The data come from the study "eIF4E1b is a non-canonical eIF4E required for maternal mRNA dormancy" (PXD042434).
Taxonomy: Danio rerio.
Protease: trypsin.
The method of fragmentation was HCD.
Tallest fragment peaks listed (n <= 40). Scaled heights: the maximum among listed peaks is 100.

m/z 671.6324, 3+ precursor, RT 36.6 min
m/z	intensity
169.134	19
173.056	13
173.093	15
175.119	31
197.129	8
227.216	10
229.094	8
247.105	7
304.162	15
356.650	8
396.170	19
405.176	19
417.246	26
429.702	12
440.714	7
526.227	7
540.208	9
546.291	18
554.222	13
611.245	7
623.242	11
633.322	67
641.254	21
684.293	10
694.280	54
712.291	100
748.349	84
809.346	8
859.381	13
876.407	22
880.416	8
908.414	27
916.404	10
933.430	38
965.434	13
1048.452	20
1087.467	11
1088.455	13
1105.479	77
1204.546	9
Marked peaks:
175.119,y1
304.162,y2
417.246,y3
546.291,y4
633.322,y5
748.349,y6
876.407,y7
933.430,y8
1048.452,y9
1105.479,y10
1204.546,y11
173.093,b2
554.222,b5
641.254,b6
712.291,b7
356.650,b7^2+
809.346,b8
405.176,b8^2+
908.414,b9
965.434,b10
859.381,y7-NH3
429.702,y7-H2O^2+
916.404,y8-NH3
1087.467,y10-H2O
1088.455,y10-NH3
623.242,b6-H2O
694.280,b7-H2O
396.170,b8-H2O^2+
526.227,a5
684.293,a7
880.416,a9
169.134,internal PV-CO
173.056,internal GN[Deamidated]
197.129,internal PV
Match: TAEDHSAPVGN[Deamidated]GQDSELER [0.99]
PTMs: deamidation on N11
Elemental formula: C80H125N25O36
Theoretical neutral mass: 2011.8719 Da
Mass error: +1.7 ppm
Cleavages seen: 15 of 18
Protein match: Poly(U)-binding-splicing factor PUF60-B (puf60b, Q6IQE0)
Species: Danio rerio
Neutral mass: 2011.875 Da